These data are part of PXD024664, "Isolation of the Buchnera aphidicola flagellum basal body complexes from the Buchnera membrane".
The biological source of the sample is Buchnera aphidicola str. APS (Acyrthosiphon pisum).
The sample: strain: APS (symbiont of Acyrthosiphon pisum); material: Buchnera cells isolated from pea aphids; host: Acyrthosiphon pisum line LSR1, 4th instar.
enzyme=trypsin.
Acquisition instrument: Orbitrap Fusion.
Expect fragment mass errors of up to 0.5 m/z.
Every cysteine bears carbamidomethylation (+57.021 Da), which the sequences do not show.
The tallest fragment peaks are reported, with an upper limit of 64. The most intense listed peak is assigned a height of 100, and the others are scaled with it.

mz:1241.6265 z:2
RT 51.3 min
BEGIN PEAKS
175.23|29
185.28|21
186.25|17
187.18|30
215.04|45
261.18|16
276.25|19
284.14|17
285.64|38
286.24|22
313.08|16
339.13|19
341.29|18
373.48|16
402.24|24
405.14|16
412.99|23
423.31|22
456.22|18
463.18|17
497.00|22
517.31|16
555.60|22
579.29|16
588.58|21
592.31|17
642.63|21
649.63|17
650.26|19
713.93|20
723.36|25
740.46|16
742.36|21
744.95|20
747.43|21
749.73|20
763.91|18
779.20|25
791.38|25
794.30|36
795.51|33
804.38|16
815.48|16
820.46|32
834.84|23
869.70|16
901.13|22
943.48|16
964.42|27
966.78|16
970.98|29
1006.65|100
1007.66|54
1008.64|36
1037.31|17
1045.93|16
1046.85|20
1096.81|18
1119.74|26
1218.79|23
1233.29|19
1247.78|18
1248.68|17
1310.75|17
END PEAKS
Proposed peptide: DVAINGSGFFQVQLPDGNIAYTR
Confidence: probable
Calculated monoisotopic mass: 2481.2288 Da; Error: +3.9 ppm; Intensity explained: 27%; Backbone bonds with an ion: 8 of 22; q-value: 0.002
Annotated peaks:
175.23	y1+
187.18	a2+
215.04	b2+
276.25	y2+
286.24	b3+
794.30	y7+
1006.65	y9+
1007.66	y9+ isotope
1119.74	y10+
1247.78	y11+
1248.68	y11+ isotope